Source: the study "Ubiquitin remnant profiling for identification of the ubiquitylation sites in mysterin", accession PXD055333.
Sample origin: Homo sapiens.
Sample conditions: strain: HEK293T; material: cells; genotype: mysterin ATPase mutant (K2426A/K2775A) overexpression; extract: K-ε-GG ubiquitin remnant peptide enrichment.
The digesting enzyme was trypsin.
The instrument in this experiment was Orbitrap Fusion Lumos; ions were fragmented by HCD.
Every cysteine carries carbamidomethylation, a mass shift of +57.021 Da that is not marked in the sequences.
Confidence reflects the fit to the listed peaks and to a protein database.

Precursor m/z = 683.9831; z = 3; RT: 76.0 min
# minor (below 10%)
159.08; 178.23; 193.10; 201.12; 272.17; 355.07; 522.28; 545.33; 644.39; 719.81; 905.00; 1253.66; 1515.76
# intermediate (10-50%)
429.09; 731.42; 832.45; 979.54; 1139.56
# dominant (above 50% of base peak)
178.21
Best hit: DAGYEFDICFTSVQK[GG]R
Confidence: 90%
PTMs: a diglycine remnant of ubiquitin on K15
Formula: C89H132N24O30S
Calculated mass: 2048.9262 Da
Mass error: +0.6 ppm
Share of listed intensity explained: 22%
Cleavages seen: 4 of 15
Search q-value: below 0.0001
Source protein: Phosphoglycerate mutase 1 (PGAM1, P18669)
Location: 47-62
Organism: Homo sapiens
Precursor neutral mass: 2048.927 Da
Matched peaks: 644.39: y4, 731.42: y5 +S, 979.54: y7 +FT, 1139.56: y8 +C, 159.08: a2